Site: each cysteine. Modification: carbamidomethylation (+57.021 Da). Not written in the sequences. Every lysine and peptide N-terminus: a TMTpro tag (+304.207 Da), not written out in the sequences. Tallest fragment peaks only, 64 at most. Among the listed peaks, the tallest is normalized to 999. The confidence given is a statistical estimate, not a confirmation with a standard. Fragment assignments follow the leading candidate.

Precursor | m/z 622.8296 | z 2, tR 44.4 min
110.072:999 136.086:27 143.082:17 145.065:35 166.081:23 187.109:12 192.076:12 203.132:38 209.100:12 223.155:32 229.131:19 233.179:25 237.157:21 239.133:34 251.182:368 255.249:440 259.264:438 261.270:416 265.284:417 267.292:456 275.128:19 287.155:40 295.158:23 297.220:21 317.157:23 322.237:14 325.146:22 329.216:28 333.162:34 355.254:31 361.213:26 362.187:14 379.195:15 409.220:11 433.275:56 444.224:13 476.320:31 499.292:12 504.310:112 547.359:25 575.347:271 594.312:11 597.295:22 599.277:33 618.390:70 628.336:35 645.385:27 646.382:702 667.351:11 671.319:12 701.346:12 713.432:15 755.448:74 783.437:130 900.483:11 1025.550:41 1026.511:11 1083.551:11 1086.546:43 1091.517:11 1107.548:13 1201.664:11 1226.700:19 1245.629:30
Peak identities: 599.277 [y6+], 433.275 [b1+ +Q], 504.310 [b2+ +A], 575.347 [b3+ +A], 646.382 [b4+ +A], 783.437 [b5+ +H], 476.320 [a2+], 547.359 [a3+], 618.390 [a4+], 755.448 [a5+], 110.072 [imm(H)]
Assignment: QAAAHLEGSG (very high)
Theoretical neutral mass: 1243.6482 Da
Mass error: -2.8 ppm
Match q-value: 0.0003
Observed mass: 1243.645 Da

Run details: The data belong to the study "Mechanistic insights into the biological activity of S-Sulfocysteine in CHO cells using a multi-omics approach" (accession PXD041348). The sample was taken from Cricetulus griseus. The sample: run type: fraction series; strain: CHO-K1 GS; material: cells; extract: tryptic peptides, high pH reversed-phase fraction; fraction: fraction 1. Digest: trypsin. Which instrument? timsTOF Pro.